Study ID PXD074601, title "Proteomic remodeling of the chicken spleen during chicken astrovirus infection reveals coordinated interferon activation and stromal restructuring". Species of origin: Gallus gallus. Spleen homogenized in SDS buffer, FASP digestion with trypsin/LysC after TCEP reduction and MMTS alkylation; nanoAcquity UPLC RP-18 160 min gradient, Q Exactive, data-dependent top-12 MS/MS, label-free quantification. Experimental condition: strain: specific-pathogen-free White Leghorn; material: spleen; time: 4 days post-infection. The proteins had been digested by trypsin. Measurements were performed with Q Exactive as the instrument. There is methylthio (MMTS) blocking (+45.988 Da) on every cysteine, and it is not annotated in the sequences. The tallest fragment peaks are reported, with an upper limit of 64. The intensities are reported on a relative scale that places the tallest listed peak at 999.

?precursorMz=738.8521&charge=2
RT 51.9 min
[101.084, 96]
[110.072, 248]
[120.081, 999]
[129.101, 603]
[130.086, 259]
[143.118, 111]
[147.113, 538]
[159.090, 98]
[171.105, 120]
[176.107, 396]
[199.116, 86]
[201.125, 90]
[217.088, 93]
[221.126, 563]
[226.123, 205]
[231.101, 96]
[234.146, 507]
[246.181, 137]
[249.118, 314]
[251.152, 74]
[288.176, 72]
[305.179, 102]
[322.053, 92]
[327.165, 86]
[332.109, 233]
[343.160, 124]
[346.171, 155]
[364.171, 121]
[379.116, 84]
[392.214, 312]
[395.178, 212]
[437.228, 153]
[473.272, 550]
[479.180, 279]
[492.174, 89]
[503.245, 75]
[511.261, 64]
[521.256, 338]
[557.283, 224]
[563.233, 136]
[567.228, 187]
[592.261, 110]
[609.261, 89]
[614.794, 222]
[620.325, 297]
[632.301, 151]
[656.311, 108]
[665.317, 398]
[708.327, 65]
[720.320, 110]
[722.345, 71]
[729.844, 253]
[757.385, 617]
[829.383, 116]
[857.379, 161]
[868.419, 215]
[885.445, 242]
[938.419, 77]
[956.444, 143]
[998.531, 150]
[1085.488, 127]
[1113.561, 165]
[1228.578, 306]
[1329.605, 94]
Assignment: FTDDLQHVESASK
Probability correct: 0.99
Elemental formula: C63H97N17O24 | Error: +0.3 ppm | Explained intensity: 66% | Backbone bonds with an ion: 12 of 12 | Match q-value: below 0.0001 | Neutral mass: 1475.690 Da | Order not fixed by the main ion series: none
Assigned peaks:
  110.072 Imm-H
  120.081 Imm-F
  129.101 y1-H2O
  130.086 y1-NH3
  147.113 y1
  221.126 a2
  234.146 y2
  305.179 y3
  332.109 TDD internal
  392.214 y4
  479.180 b4
  503.245 y5-H2O
  521.256 y5
  557.283 y10++
  592.261 b5
  614.794 y11++
  620.325 y6
  656.311 y12-H2O++
  665.317 y12++
  720.320 b6
  729.844 precursor-H2O++
  757.385 y7
  829.383 a7
  857.379 b7
  868.419 y8-NH3
  885.445 y8
  956.444 b8
  998.531 y9
  1085.488 b9
  1113.561 y10
  1228.578 y11